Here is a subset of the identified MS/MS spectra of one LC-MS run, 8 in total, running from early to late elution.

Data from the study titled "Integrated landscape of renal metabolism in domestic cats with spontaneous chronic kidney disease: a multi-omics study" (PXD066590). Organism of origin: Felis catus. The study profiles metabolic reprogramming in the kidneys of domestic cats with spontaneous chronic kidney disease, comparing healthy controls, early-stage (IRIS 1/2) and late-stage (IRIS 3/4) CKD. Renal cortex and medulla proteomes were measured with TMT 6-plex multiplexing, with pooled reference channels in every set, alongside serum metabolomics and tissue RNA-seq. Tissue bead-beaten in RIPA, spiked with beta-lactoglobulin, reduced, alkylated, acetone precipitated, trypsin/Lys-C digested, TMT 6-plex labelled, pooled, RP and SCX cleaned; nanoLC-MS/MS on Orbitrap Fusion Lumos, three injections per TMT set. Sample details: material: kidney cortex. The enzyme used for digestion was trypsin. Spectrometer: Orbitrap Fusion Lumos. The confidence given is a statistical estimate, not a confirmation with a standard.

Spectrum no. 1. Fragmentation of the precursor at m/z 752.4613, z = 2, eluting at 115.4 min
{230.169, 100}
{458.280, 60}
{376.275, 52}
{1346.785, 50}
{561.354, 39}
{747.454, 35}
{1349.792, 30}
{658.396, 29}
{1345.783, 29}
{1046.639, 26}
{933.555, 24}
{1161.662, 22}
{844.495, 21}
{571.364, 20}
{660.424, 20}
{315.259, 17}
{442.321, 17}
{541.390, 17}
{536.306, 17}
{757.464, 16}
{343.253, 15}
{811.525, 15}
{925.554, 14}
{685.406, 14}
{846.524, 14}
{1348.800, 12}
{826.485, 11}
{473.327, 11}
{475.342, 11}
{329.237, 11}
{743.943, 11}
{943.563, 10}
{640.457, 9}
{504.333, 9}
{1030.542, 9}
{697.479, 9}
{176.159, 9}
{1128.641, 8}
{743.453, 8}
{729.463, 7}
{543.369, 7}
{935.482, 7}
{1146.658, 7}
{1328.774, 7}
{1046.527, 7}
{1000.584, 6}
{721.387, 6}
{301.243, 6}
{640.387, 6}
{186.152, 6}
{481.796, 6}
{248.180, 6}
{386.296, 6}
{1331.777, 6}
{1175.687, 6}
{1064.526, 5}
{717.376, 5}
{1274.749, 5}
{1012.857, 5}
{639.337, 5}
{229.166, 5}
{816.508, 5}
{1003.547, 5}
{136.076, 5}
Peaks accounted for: 230.169 is cleaved tag; 315.259 is a1; 343.253 is b1; 376.275 is y1; 458.280 is b2; 504.333 is y2; 543.369 is a3; 561.354 is y3; 571.364 is b3; 640.387 is b4-18; 658.396 is b4; 660.424 is y4; 743.453 is precursor-18^2+; 743.943 is precursor-17^2+; 747.454 is y5; 757.464 is b5; 826.485 is b6-18; 844.495 is b6; 846.524 is y6; 925.554 is b7-18; 933.555 is y7; 943.563 is b7; 1000.584 is b8; 1046.639 is y8; 1128.641 is b9; 1161.662 is y9
Peptide call: [TMT6plex]-LDLSVSVGQK[TMT6plex] (confidence 0.99)
Calculated monoisotopic mass: 1502.9074 Da; Cleavages seen: 9 of 9; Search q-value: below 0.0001; Protein: Carboxylesterase 5A (CES5A, Q8I034); Order not fixed by the main ion series: none

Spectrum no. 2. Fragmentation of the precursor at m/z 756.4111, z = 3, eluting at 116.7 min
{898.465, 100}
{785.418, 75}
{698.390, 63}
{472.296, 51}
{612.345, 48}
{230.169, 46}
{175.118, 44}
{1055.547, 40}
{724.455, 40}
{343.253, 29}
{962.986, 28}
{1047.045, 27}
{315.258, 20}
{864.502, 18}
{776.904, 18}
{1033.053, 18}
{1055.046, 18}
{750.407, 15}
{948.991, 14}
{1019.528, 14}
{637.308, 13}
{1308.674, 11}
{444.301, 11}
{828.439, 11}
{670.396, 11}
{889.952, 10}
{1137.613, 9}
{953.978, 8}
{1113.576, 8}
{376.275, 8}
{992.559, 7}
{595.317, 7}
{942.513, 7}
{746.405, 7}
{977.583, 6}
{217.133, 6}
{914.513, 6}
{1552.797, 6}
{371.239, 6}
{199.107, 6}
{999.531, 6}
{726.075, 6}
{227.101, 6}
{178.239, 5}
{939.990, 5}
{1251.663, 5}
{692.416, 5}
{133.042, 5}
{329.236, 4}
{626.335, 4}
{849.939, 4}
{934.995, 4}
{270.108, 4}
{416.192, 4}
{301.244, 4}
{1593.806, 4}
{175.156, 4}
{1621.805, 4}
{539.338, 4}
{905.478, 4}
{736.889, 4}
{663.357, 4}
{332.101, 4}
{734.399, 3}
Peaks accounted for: 133.042 is immonium C(cam); 175.118 is y1; 199.107 is internal EP-28; 227.101 is internal EP; 230.169 is cleaved tag; 315.258 is a1; 332.101 is internal GNC[Carbamidomethyl]; 343.253 is b1; 371.239 is y3; 416.192 is internal PFGN; 444.301 is a2; 472.296 is b2; 595.317 is y6-17; 612.345 is y6; 626.335 is y11-17^2+; 663.357 is y12^2+; 670.396 is a4; 698.390 is b4; 736.889 is y13^2+; 750.407 is precursor-18^3+; 776.904 is y14-17^2+; 785.418 is y14^2+; 828.439 is b12^2+; 849.939 is y15^2+; 864.502 is y8-17; 889.952 is y16-17^2+; 898.465 is y16^2+; 905.478 is b14^2+; 914.513 is a6; 939.990 is b15-18^2+; 942.513 is b6; 948.991 is b15^2+; 953.978 is y17-18^2+; 962.986 is y17^2+; 977.583 is y9-17; 999.531 is b7; 1047.045 is b17^2+; 1113.576 is b8; 1137.613 is y10-17; 1251.663 is y11-17; 1308.674 is y12-17; 1552.797 is y14-17
Peptide call: [TMT6plex]-IEPEPFGNC[Carbamidomethyl]LLRPGSPVR (confidence 0.99)
Calculated monoisotopic mass: 2266.2095 Da; Cleavages seen: 12 of 17; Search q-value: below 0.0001; Protein: Glutathione synthetase (GSS, A0ABI8A7W8); Order not fixed by the main ion series: C9-R12, P13-G14, P16-V17

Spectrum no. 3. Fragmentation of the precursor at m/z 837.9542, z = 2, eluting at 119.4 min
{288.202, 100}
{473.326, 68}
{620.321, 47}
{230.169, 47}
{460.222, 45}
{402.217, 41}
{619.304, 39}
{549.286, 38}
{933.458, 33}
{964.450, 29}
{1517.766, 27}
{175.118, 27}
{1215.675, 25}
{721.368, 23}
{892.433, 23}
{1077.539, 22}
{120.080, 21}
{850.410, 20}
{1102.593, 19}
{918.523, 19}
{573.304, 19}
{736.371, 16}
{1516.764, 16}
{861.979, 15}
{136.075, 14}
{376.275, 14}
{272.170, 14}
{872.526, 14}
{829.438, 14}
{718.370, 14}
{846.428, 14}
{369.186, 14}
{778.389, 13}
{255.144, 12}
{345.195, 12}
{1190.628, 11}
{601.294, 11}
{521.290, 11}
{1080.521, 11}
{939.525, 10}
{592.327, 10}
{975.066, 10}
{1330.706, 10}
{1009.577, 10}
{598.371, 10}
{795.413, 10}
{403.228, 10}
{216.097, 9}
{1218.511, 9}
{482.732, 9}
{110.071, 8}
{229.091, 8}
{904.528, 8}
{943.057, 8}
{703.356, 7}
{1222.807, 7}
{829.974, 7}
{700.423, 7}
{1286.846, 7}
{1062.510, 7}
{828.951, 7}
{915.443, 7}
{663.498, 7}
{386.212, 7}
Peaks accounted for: 136.075 is immonium Y; 175.118 is y1; 230.169 is cleaved tag; 255.144 is y2-17; 272.170 is y2; 345.195 is b1; 369.186 is y3-17; 386.212 is y3; 460.222 is b2; 573.304 is b3; 598.371 is y5; 736.371 is b4; 828.951 is precursor-18^2+; 829.438 is precursor-17^2+; 850.410 is b5; 939.525 is y8; 964.450 is b6; 1077.539 is b7; 1102.593 is y9; 1190.628 is b8; 1215.675 is y10; 1330.706 is y11
Peptide call: [TMT6plex]-DDLYNNLIVNPR (confidence 0.99)
Calculated monoisotopic mass: 1673.8940 Da; Cleavages seen: 11 of 11; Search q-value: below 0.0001; Protein: Arginase (ARG2, A0ABI7YR48); Order not fixed by the main ion series: none

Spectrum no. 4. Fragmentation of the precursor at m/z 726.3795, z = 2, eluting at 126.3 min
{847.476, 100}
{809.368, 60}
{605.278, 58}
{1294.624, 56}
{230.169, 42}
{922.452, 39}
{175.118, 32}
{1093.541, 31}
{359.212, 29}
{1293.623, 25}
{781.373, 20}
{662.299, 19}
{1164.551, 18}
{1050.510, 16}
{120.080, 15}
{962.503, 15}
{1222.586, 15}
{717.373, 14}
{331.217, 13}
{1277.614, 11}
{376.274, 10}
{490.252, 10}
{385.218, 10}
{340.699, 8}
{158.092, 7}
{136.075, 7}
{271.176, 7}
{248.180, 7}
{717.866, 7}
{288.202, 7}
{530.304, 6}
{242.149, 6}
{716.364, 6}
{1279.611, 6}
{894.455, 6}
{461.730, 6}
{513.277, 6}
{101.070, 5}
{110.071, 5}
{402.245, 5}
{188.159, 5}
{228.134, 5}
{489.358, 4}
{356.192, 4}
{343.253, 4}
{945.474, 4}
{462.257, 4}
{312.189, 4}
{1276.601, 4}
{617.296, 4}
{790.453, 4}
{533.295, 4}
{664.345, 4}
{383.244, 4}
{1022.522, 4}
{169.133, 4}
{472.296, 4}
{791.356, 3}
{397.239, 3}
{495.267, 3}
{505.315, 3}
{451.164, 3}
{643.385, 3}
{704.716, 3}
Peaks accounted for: 101.070 is immonium Q; 120.080 is immonium F; 158.092 is y1-17; 175.118 is y1; 228.134 is internal NL; 230.169 is cleaved tag; 242.149 is internal LQ; 271.176 is y2-17; 288.202 is y2; 331.217 is a1; 356.192 is internal LQN; 359.212 is b1; 385.218 is y3-17; 402.245 is y3; 451.164 is internal MDGF; 462.257 is a2; 490.252 is b2; 513.277 is y4-17; 530.304 is y4; 605.278 is b3; 643.385 is y5; 662.299 is b4; 717.373 is precursor-18^2+; 717.866 is precursor-17^2+; 781.373 is a5; 790.453 is y6; 791.356 is b5-18; 809.368 is b5; 847.476 is y7; 894.455 is a6; 922.452 is b6; 945.474 is y8-17; 962.503 is y8; 1050.510 is b7; 1093.541 is y9; 1164.551 is b8
Peptide call: [TMT6plex]-EMDGFLQNLR (confidence 0.99)
Calculated monoisotopic mass: 1450.7441 Da; Cleavages seen: 9 of 9; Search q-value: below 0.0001; Protein: Phosphomannomutase (PMM2, A0ABI7WPV6); Order not fixed by the main ion series: none

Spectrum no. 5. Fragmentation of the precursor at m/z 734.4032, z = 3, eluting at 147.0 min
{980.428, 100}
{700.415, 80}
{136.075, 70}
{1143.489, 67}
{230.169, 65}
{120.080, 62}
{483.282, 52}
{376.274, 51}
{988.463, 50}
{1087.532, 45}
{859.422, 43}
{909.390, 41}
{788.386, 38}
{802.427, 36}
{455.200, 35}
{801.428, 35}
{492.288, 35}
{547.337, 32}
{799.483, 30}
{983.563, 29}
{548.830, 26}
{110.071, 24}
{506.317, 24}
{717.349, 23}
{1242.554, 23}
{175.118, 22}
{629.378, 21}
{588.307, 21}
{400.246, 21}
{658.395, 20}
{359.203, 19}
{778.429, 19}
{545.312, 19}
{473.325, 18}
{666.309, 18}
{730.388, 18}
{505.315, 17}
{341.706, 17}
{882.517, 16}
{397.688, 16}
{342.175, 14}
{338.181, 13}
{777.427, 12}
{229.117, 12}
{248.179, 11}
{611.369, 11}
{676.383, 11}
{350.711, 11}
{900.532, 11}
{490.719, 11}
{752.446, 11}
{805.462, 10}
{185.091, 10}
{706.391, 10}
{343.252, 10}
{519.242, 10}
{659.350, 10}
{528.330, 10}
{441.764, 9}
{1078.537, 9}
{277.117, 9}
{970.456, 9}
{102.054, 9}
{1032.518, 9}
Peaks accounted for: 102.054 is immonium E; 175.118 is y1; 230.169 is cleaved tag; 342.175 is y3-17; 359.203 is y3; 528.330 is b3; 588.307 is y5; 611.369 is b4-18; 629.378 is b4; 700.415 is b5; 717.349 is y6; 788.386 is y7; 799.483 is b6; 859.422 is y8; 882.517 is b7-18; 900.532 is b7; 970.456 is y9-18; 983.563 is b8-18; 988.463 is y9; 1087.532 is y10
Peptide call: [TMT6plex]-QVATAVTTLVEAAETQPSR (confidence 0.99)
Calculated monoisotopic mass: 2200.1902 Da; Cleavages seen: 13 of 18; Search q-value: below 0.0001; Protein: Epiplakin 1 (EPPK1, A0ABI7VST6); Order not fixed by the main ion series: Q1-A3, T8-L9, T15-Q16, P17-S18

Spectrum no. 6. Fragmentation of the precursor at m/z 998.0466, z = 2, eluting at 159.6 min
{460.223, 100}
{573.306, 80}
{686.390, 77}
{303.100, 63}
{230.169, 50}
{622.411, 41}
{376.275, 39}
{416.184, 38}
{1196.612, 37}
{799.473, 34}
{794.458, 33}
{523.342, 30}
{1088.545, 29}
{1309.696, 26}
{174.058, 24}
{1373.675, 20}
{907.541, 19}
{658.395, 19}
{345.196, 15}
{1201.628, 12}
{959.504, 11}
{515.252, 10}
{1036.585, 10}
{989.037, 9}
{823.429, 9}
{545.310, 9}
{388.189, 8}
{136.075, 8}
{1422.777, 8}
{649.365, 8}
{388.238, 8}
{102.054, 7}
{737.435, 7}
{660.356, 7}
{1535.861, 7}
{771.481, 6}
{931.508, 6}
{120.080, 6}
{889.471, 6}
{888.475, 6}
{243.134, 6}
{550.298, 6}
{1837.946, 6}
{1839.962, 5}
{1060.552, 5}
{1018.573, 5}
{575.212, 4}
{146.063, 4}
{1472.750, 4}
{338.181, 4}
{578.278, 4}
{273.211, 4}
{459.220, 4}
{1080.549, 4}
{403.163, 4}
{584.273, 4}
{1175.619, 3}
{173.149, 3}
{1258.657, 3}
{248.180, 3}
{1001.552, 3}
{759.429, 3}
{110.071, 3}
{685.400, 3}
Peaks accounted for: 102.054 is immonium E; 120.080 is immonium F; 230.169 is cleaved tag; 243.134 is internal EI; 345.196 is b1; 376.275 is y1; 403.163 is internal IC[Carbamidomethyl]E; 460.223 is b2; 523.342 is y2; 545.310 is a3; 573.306 is b3; 622.411 is y3; 658.395 is a4; 686.390 is b4; 737.435 is y4; 759.429 is y11-18^2+; 771.481 is a5; 794.458 is y5; 799.473 is b5; 907.541 is y6; 931.508 is a6; 959.504 is b6; 989.037 is precursor-18^2+; 1018.573 is y7-18; 1036.585 is y7; 1060.552 is a7; 1088.545 is b7; 1196.612 is y8; 1201.628 is b8; 1258.657 is b9; 1309.696 is y9; 1373.675 is b10; 1422.777 is y10; 1472.750 is b11; 1535.861 is y11
Peptide call: [TMT6plex]-DDLIIC[Carbamidomethyl]EIGDVFK[TMT6plex] (confidence 0.99)
Calculated monoisotopic mass: 1994.0800 Da; Cleavages seen: 12 of 12; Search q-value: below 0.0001; Protein: POTRA domain-containing protein (SAMM50, A0ABI7YEQ9); Order not fixed by the main ion series: none

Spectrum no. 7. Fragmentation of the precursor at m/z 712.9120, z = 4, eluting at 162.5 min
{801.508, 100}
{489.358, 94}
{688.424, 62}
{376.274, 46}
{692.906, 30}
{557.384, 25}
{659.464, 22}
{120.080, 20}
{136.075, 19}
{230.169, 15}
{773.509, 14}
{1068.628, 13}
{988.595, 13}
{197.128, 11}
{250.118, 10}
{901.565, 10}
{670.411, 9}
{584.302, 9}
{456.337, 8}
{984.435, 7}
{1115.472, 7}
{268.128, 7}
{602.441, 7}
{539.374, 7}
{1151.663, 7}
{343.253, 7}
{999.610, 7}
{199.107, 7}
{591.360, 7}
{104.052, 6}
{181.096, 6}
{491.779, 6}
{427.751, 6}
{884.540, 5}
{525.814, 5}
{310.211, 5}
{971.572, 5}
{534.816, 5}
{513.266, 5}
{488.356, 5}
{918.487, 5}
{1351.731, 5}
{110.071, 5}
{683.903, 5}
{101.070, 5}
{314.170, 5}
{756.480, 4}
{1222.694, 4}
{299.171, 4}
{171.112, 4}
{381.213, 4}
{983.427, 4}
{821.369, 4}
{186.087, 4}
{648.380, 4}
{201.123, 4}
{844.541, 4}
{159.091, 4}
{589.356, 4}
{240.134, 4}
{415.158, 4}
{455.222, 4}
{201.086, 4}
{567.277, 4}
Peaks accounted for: 104.052 is immonium M; 136.075 is immonium Y; 171.112 is internal GI; 181.096 is internal PT-18; 186.087 is internal NA; 199.107 is internal PT; 201.086 is internal EA; 201.123 is internal SI; 230.169 is cleaved tag; 299.171 is internal INA; 314.170 is internal AIE; 343.253 is b1; 376.274 is y1; 456.337 is b2; 489.358 is y2; 513.266 is internal PTSIN; 539.374 is b3-18; 557.384 is b3; 584.302 is internal PTSINA; 602.441 is y3; 659.464 is y4; 670.411 is b4-18; 688.424 is b4; 756.480 is y5-17; 773.509 is y5; 801.508 is b5; 844.541 is y6; 884.540 is y7-17; 901.565 is y7; 971.572 is y8-17; 988.595 is y8; 999.610 is b7; 1068.628 is b8-18; 1151.663 is y9; 1222.694 is y10; 1351.731 is y11
Peptide call: [TMT6plex]-IITMLPTSINAIEAYSGANGILK[TMT6plex] (confidence 0.99)
Calculated monoisotopic mass: 2847.6185 Da; Cleavages seen: 17 of 22; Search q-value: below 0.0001; Protein: 3-hydroxyisobutyrate dehydrogenase (HIBADH, A0ABI7XB76); Order not fixed by the main ion series: P6-T7, S8-I12

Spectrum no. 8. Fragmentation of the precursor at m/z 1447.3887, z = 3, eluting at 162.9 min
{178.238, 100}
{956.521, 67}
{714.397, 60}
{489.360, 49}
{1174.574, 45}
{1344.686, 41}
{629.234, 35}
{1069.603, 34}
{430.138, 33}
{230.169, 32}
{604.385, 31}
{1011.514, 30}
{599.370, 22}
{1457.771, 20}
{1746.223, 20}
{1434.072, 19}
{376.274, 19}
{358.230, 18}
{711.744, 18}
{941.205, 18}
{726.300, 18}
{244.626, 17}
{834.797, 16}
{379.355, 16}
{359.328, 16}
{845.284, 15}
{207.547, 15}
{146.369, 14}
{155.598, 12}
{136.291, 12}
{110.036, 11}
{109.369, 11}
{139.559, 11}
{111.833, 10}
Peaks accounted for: 230.169 is cleaved tag; 358.230 is b1; 376.274 is y1; 430.138 is internal DPC[Carbamidomethyl]G; 489.360 is y2; 599.370 is b3; 604.385 is y3; 629.234 is internal PC[Carbamidomethyl]GDAQ; 714.397 is b4; 956.521 is b6; 1011.514 is y6; 1069.603 is b7; 1174.574 is y7; 1344.686 is y9; 1457.771 is y10
Peptide call: [TMT6plex]-QIQDLEISSVEVDPC[Carbamidomethyl]GDAQAAAEGAVLGLYEYDDLK[TMT6plex] (confidence 0.90)
Calculated monoisotopic mass: 4339.1459 Da; Cleavages seen: 12 of 35; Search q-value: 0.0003; Protein: Cytosol aminopeptidase (LAP3, A0ABI7ZES9); Order not fixed by the main ion series: I2-Q3, L5-E6, S8-V26, G28-L29, E31-D33